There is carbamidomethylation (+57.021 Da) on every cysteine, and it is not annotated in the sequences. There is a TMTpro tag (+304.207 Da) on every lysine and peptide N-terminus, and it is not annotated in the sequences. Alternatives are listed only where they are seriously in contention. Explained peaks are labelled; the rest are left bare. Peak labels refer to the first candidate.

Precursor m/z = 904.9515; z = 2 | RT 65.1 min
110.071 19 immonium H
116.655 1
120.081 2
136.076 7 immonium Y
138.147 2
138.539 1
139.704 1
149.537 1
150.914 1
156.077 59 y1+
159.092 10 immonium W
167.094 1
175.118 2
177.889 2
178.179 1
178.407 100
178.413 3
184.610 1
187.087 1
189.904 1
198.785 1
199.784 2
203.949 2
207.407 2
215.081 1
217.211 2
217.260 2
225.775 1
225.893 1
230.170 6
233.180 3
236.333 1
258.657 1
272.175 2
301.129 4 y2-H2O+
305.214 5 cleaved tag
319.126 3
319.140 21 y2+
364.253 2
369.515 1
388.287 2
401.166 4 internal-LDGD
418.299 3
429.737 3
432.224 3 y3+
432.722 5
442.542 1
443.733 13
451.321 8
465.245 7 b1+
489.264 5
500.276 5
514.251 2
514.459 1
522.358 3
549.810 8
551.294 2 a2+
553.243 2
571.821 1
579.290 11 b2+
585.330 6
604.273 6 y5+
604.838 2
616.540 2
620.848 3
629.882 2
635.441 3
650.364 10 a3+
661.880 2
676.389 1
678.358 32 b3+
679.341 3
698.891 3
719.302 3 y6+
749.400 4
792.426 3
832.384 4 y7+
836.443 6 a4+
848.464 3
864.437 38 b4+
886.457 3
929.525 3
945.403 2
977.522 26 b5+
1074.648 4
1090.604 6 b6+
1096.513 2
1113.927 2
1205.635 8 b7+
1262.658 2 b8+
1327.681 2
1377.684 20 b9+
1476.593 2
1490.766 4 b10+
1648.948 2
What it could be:
1. CNVWILDGDLYH (prob. 99%)
Mods: only the fixed ones
Molecular formula: C76[13C]7H122N18[15N]2O23S
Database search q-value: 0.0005
Cleavage: one end was not made by the enzyme

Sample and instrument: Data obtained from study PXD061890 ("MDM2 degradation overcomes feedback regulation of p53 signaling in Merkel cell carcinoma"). Sampled organism(s): Homo sapiens. The digest was prepared with trypsin. Precursors were fragmented using HCD; instrument: Orbitrap Fusion Lumos.